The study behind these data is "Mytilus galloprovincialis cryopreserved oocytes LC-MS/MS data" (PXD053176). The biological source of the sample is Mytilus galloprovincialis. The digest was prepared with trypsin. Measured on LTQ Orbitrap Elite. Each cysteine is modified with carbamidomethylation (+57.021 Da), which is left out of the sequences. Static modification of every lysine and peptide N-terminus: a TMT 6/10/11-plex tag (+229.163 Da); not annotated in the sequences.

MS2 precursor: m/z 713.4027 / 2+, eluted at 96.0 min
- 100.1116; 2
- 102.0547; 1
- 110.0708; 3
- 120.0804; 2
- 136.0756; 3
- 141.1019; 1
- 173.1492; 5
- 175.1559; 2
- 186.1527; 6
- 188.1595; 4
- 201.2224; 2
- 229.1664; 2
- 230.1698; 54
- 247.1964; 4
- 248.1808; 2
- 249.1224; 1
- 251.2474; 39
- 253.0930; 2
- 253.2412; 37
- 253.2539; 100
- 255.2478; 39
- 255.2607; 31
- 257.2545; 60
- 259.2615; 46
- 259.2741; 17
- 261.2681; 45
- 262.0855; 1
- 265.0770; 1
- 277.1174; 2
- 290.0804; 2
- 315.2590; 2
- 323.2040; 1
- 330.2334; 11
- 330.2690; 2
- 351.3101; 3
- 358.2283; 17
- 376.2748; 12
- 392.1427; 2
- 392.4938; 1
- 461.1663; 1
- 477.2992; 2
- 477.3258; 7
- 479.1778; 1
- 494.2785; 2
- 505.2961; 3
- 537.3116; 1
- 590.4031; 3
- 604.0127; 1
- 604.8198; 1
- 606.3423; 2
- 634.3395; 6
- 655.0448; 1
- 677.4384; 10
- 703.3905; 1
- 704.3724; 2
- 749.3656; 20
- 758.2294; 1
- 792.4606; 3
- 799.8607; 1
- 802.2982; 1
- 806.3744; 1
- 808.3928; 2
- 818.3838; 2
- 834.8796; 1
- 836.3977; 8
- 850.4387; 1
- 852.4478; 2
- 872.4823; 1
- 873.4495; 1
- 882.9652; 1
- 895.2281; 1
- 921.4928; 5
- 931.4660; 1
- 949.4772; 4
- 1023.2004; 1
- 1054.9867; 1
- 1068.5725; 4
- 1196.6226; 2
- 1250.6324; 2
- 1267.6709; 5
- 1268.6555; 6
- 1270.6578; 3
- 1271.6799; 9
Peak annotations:
230.1698 → tag ion
749.3656 → b4
358.2283 → b1
376.2748 → y1
330.2334 → a1
677.4384 → y4
836.3977 → b5
477.3258 → y2
634.3395 → b3
1068.5725 → y7
949.4772 → b6
792.4606 → y5
505.2961 → b2
590.4031 → y3
120.0804 → imm. F
606.3423 → a3
477.2992 → a2
818.3838 → b5-H2O
102.0547 → imm. E
931.4660 → b6-H2O
Putative peptide: QFEDSITK
Probability: 0.99
Modified residues: only the fixed ones
Formula: C58[13C]8H106N12[15N]2O20
Theoretical neutral mass: 1424.7917 Da
Precursor mass error: -0.6 ppm
Explained intensity: 25%
Backbone bonds with an ion: 7 of 7
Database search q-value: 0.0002
Neutral mass: 1424.791 Da